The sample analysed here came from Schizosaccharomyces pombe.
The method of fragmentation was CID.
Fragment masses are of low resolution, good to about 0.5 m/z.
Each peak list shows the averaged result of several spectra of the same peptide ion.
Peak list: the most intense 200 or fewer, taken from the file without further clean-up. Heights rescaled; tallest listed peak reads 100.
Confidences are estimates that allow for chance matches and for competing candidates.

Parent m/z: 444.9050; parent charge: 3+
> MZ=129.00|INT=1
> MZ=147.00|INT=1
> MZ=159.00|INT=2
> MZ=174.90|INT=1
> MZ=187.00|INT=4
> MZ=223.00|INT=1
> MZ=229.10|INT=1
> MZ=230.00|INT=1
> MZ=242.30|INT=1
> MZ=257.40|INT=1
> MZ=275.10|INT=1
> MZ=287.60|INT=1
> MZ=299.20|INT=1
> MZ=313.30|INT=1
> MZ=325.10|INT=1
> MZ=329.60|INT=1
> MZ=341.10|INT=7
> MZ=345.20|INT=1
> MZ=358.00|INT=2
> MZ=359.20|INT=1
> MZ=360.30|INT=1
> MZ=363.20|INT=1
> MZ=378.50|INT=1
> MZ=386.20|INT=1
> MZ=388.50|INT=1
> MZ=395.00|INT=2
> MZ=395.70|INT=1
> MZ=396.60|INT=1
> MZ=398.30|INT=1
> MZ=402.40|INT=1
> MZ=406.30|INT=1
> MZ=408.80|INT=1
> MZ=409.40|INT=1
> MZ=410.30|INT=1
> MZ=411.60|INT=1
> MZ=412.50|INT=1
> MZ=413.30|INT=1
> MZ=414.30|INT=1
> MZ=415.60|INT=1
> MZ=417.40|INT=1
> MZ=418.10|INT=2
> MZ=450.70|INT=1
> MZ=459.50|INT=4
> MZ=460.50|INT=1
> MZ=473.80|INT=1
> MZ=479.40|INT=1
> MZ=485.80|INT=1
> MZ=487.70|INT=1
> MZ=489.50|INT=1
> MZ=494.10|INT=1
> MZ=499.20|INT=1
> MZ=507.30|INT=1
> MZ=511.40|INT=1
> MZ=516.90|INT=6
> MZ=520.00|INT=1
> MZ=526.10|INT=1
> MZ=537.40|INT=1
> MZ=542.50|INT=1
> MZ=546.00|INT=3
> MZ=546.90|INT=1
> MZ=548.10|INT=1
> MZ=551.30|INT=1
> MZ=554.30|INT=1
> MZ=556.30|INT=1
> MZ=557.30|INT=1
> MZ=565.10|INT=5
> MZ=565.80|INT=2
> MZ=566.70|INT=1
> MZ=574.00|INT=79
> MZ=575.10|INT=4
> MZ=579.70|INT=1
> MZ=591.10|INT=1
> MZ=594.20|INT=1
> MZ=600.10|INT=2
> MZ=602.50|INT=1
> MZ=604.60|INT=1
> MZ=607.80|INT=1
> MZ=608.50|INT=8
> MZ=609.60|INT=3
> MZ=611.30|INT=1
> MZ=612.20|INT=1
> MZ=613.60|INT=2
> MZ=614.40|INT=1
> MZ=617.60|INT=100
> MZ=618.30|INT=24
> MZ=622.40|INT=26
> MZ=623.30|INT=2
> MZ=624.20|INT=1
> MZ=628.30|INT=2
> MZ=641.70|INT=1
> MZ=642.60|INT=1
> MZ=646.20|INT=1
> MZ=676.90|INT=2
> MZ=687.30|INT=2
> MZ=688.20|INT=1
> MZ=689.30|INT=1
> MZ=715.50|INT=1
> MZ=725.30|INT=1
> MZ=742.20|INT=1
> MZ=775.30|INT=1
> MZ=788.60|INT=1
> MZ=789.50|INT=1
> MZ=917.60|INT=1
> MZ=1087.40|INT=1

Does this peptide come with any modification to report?
No, none.

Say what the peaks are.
{"516.90": "y9++", "574.00": "y10++", "617.60": "y11++", "187.00": "b2", "618.30": "a6"}

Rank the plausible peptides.
VSNDETIDAIKK
Estimated confidence: high, 99%

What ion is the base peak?
The peak at m/z 617.60 is assigned to y11++, which represents the last 11 residues (SNDETIDAIKK), charge 2+.